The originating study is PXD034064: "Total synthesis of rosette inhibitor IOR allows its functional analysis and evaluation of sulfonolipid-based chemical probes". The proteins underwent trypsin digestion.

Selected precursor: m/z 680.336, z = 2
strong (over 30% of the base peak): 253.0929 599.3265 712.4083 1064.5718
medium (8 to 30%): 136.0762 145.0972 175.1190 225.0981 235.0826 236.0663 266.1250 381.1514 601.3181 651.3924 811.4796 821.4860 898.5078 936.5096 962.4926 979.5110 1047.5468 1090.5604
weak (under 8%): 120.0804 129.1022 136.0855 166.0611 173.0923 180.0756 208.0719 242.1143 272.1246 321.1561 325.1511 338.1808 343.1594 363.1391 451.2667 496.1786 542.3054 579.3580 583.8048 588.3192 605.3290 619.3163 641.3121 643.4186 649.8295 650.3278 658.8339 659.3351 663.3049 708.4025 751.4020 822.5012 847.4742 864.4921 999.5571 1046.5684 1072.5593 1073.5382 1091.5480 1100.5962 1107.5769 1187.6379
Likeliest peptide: DHQDLEK[+43.0058]IYR (50%)
Peak assignments: 136.0762 Imm-Y, 175.1190 y1, 225.0981 a2, 235.0826 b2-H2O, 253.0929 b2, 266.1250 internal-HQ, 321.1561 y2-NH3, 338.1808 y2, 363.1391 b3-H2O, 381.1514 b3, 451.2667 y3, 496.1786 b4, 751.4020 y5, 847.4742 y6-NH3, 864.4921 y6, 962.4926 y7-NH3, 979.5110 y7, 1090.5604 y8-NH3, 1107.5769 y8